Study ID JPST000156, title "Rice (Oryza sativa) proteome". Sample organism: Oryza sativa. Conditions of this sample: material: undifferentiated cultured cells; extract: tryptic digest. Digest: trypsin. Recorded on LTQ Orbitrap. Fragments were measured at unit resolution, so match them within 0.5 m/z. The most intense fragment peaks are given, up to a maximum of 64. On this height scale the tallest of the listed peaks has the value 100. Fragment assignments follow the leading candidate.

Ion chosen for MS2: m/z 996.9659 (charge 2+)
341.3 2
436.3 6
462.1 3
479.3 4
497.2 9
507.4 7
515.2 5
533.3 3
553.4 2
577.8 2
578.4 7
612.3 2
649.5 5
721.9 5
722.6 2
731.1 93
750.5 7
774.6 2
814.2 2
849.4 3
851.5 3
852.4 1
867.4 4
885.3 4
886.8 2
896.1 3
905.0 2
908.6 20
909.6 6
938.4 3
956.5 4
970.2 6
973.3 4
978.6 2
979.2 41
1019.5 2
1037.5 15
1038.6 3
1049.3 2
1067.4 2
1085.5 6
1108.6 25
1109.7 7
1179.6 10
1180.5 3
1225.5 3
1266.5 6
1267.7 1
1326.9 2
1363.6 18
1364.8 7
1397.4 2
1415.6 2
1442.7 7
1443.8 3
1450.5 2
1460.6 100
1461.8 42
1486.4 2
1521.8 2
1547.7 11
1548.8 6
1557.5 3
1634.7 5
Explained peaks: b4-H2O at 341.3, y4 at 436.3, y5 at 507.4, b6-H2O at 515.2, b6 at 533.3, y6 at 578.4, b7-H2O at 612.3, y7 at 649.5, y16^2+ at 731.1, y8 at 750.5, y17^2+ at 774.6, b9 at 814.2, y9 at 851.5, y9 iso1 at 852.4, b10-H2O at 867.4, b10 at 885.3, y20^2+ at 905.0, y10 at 908.6, y10 iso1 at 909.6, b11-H2O at 938.4, b11 at 956.5, y11-H2O at 1019.5, y11 at 1037.5, y11 iso1 at 1038.6, b12-H2O at 1067.4, b12 at 1085.5, y12 at 1108.6, y12 iso1 at 1109.7, y13 at 1179.6, y13 iso1 at 1180.5, b14-H2O at 1225.5, y14 at 1266.5, y14 iso1 at 1267.7, y15 at 1363.6, y15 iso1 at 1364.8, b16 at 1415.6, y16-H2O at 1442.7, y16 at 1460.6, y16 iso1 at 1461.8, y17 at 1547.7, y17 iso1 at 1548.8, y18 at 1634.7
Suggested sequence: PSSSSSPPSAAEGTTAAAGGFR
Chance of being right: 99%
Other contenders: -
PTMs: none; Elemental formula: C82H129N25O33; Monoisotopic mass: 1991.9185 Da; Intensity explained: 82%; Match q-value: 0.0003